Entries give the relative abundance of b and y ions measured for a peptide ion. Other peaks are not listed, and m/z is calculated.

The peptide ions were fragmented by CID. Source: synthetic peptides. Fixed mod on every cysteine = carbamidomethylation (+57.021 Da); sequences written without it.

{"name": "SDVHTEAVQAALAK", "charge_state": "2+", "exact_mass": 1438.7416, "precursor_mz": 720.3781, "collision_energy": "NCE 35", "mass_to_charge": [218.150, 331.234, 402.271, 439.194, 473.308, 484.228, 519.746, 540.241, 555.265, 569.814, 601.367, 611.807, 619.349, 647.325, 669.284, 676.862, 700.435, 740.321, 771.472, 839.389, 900.515, 967.448, 1001.563, 1038.485, 1109.522, 1138.621, 1222.606, 1293.643], "int": [2.8, 6.9, 5.6, 19.4, 11.1, 2.8, 9.7, 19.4, 13.9, 86.1, 18.1, 8.3, 93.1, 2.8, 12.5, 4.2, 20.8, 12.5, 33.3, 12.5, 51.4, 9.7, 100.0, 8.3, 16.7, 8.3, 11.1, 9.7], "ann": ["y2", "y3", "y4", "b4", "y5", "b9++", "b10++", "b5", "b11++", "y11++", "y6", "b12++", "y12++", "b13++", "b6", "y13++", "y7", "b7", "y8", "b8", "y9", "b9", "y10", "b10", "b11", "y11", "b12", "b13"]}

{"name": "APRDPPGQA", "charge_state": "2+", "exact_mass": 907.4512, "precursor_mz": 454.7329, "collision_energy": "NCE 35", "mass_to_charge": [218.114, 317.669, 325.198, 346.180, 372.188, 410.209, 419.214, 440.225, 469.241, 537.278, 584.267, 634.331, 691.352, 740.369], "int": [3.0, 3.0, 3.0, 2.0, 4.0, 100.0, 10.0, 44.0, 38.0, 5.0, 2.0, 2.0, 10.0, 2.0], "ann": ["y2", "b6++", "b3", "b7++", "y4", "b8++", "y8++", "b4", "y5", "b5", "y6", "b6", "b7", "y7"]}

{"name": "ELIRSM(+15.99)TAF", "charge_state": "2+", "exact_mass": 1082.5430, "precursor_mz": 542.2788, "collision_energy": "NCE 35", "mass_to_charge": [166.086, 237.123, 243.134, 338.171, 356.218, 364.673, 373.697, 421.215, 424.221, 459.739, 477.758, 485.206, 512.319, 572.238, 599.351, 728.340, 746.387, 841.424, 847.434, 918.471], "int": [38.2, 12.4, 7.9, 13.5, 4.5, 3.4, 6.7, 4.5, 9.0, 100.0, 6.7, 5.6, 42.7, 6.7, 3.4, 29.2, 10.1, 12.4, 10.1, 42.7], "ann": ["y1", "y2", "b2", "y3", "b3", "y6++", "b6++", "y7++", "b7++", "b8++", "y8++", "y4", "b4", "y5", "b5", "y6", "b6", "y7", "b7", "b8"]}

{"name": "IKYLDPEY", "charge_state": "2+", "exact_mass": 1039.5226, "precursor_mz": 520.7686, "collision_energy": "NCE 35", "mass_to_charge": [182.081, 242.186, 311.124, 365.710, 405.250, 408.177, 430.232, 464.227, 633.361, 636.288, 730.413, 799.351, 859.456, 927.446], "int": [50.0, 17.0, 4.0, 1.0, 15.0, 100.0, 30.0, 4.0, 95.0, 4.0, 3.0, 39.0, 93.0, 5.0], "ann": ["y1", "b2", "y2", "b6++", "b3", "y3", "b7++", "y7++", "b5", "y5", "b6", "y6", "b7", "y7"]}

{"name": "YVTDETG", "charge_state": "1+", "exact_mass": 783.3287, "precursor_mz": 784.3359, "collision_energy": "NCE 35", "mass_to_charge": [263.139, 306.130, 364.187, 421.157, 479.214, 522.204, 608.256, 709.304], "int": [4.0, 2.0, 5.0, 3.0, 19.0, 33.0, 86.0, 100.0], "ann": ["b2", "y3", "b3", "y4", "b4", "y5", "b5", "b6"]}

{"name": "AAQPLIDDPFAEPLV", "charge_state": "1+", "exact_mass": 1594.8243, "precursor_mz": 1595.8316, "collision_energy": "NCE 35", "mass_to_charge": [594.361, 675.371, 772.424, 824.415, 887.451, 1002.478, 1068.536, 1115.562, 1139.573, 1268.616, 1325.699, 1453.757, 1478.753], "int": [2.0, 4.0, 19.0, 4.0, 5.0, 3.0, 8.0, 3.0, 20.0, 100.0, 21.0, 5.0, 14.0], "ann": ["b6", "y6", "y7", "b8", "y8", "y9", "b10", "y10", "b11", "b12", "y12", "y13", "b14"]}

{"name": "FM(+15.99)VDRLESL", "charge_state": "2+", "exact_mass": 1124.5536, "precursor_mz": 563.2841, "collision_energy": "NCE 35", "mass_to_charge": [219.134, 295.111, 348.177, 389.699, 394.180, 454.221, 461.261, 489.750, 497.737, 509.206, 617.362, 665.308, 732.389, 778.392, 831.457, 907.434, 978.492, 994.466], "int": [37.0, 29.0, 3.0, 3.0, 13.0, 40.0, 3.0, 4.0, 100.0, 3.0, 8.0, 9.0, 26.0, 22.0, 96.0, 92.0, 3.0, 9.0], "ann": ["y2", "b2", "y3", "b6++", "b3", "b7++", "y4", "y8++", "b8++", "b4", "y5", "b5", "y6", "b6", "y7", "b7", "y8", "b8"]}

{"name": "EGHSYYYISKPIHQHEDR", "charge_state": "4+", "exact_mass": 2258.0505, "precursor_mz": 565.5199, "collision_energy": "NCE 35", "mass_to_charge": [175.119, 278.627, 290.146, 324.130, 342.657, 410.193, 411.162, 416.214, 419.188, 450.680, 453.909, 480.238, 507.222, 508.264, 516.255, 525.925, 550.738, 556.247, 580.302, 614.785, 616.972, 623.818, 645.983, 657.311, 663.312, 680.360, 684.306, 691.669, 695.654, 710.677, 719.854, 737.289, 761.892, 788.383, 821.365, 843.423, 852.412, 900.352, 968.471, 1013.436, 1031.502, 1065.511], "int": [3.0, 2.0, 8.0, 2.0, 3.0, 1.0, 3.0, 3.0, 4.0, 2.0, 5.0, 2.0, 3.0, 10.0, 21.0, 3.0, 3.0, 100.0, 5.0, 3.0, 12.0, 51.0, 33.0, 6.0, 2.0, 21.0, 5.0, 6.0, 6.0, 2.0, 6.0, 2.0, 6.0, 5.0, 2.0, 4.0, 2.0, 4.0, 1.0, 1.0, 1.0, 1.0], "ann": ["y1", "y4++", "y2", "b3", "y5++", "b10+++", "b4", "y10+++", "y3", "b7++", "y11+++", "b12+++", "b8++", "y12+++", "y8++", "b13+++", "b9++", "y4", "y9++", "b10++", "y14+++", "y10++", "y15+++", "b16+++", "b11++", "y11++", "y5", "y16+++", "b17+++", "y17+++", "b12++", "b6", "y12++", "b13++", "y6", "y13++", "b14++", "b7", "y15++", "b8", "y8", "y17++"]}

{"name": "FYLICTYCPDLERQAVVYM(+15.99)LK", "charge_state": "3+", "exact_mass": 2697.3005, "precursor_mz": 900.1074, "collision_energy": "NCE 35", "mass_to_charge": [311.139, 424.223, 537.307, 562.318, 570.296, 669.364, 683.382, 697.338, 768.432, 789.421, 798.385, 869.437, 950.968, 961.449, 1001.492, 1081.508, 1121.479, 1138.050, 1194.592], "int": [11.0, 15.0, 7.0, 1.0, 1.0, 2.0, 2.0, 3.0, 1.0, 14.0, 3.0, 19.0, 25.0, 3.0, 29.0, 100.0, 2.0, 42.0, 26.0], "ann": ["b2", "b3", "b4", "y9++", "y4", "y5", "y11++", "b5", "y6", "y13++", "b6", "y14++", "y15++", "b7", "y16++", "y17++", "b8", "y18++", "y19++"]}

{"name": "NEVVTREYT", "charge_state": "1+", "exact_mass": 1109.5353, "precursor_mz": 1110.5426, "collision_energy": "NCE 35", "mass_to_charge": [343.161, 442.230, 543.277, 568.273, 669.320, 699.378, 768.389, 828.421, 867.457, 991.484, 996.500], "int": [11.0, 4.0, 4.0, 7.0, 7.0, 26.0, 7.0, 32.0, 100.0, 46.0, 3.0], "ann": ["b3", "b4", "b5", "y4", "y5", "b6", "y6", "b7", "y7", "b8", "y8"]}

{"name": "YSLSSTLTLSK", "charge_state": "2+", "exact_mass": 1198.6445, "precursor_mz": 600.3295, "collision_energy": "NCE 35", "mass_to_charge": [234.145, 251.103, 347.229, 364.187, 418.740, 448.277, 451.219, 475.282, 518.798, 538.251, 561.361, 639.298, 662.408, 749.440, 752.383, 836.472, 853.430, 949.556, 966.514, 1036.589, 1053.546], "int": [7.0, 25.0, 13.0, 5.0, 2.0, 25.0, 14.0, 17.0, 2.0, 6.0, 16.0, 2.0, 26.0, 55.0, 7.0, 100.0, 3.0, 88.0, 3.0, 18.0, 4.0], "ann": ["y2", "b2", "y3", "b3", "y8++", "y4", "b4", "y9++", "y10++", "b5", "y5", "b6", "y6", "y7", "b7", "y8", "b8", "y9", "b9", "y10", "b10"]}